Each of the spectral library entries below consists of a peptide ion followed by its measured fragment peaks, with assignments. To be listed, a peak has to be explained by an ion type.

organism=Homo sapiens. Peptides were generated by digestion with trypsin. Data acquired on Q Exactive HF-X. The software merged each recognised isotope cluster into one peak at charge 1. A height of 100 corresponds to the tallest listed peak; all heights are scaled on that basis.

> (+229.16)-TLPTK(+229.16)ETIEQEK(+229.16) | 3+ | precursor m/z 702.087
230.171 100 intact tag
303.224 6 a1+
331.219 25 b1+
376.277 18 y1+
416.308 6 a2+
444.303 17 b2+
505.320 6 y2+
633.379 8 y3+
762.424 9 y4+
1128.707 6 b6+
1229.753 9 b7+
1660.958 23 y10+
Probability: 0.99

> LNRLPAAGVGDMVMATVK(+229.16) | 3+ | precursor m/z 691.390
104.053 39 M immonium
141.103 6 int. PA-CO
157.098 9 int. GV
169.098 8 int. PA
175.091 6 int. MA-CO
203.085 6 int. MA
203.122 10 int. MV-CO
230.171 78 intact tag
231.117 6 int. MV
272.125 7 int. VGD
329.147 8 int. GVGD
376.277 100 y1+
384.236 17 b3+
475.346 43 y2+
497.321 10 b4+
576.394 47 y3+
629.420 9 y4-H2O+
647.431 38 y4+
665.411 9 b6+
736.449 12 b7+
760.462 6 y5-H2O+
778.472 32 y5+
793.470 36 b8+
1064.588 79 b11+
1195.630 15 b12+
Probability: 0.99

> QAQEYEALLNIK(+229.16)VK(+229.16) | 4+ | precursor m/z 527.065
101.071 8 a1+
102.055 12 E immonium
136.076 24 Y immonium
182.093 6 b2-H2O+
200.103 10 b2+
228.135 7 int. LN
230.171 41 intact tag
258.109 12 int. QE
293.114 9 int. EY
311.136 20 b3-NH3+
328.162 6 b3+
329.146 6 int. AQE
364.151 6 int. YEA
376.277 33 y1+
439.195 8 b4-H2O+
440.178 13 b4-NH3+
457.205 7 b4+
475.345 21 y2+
585.394 7 int. NIK(+229.16)
731.300 7 b6-H2O+
749.312 7 b6+
802.338 7 b7-H2O+
820.349 6 b7+
832.604 53 y3+
945.688 31 y4+
1042.704 9 y5-NH3+
1059.731 100 y5+
1155.789 9 y6-NH3+
1172.816 59 y6+
1285.899 12 y7+
1356.938 8 y8+
Probability: 0.99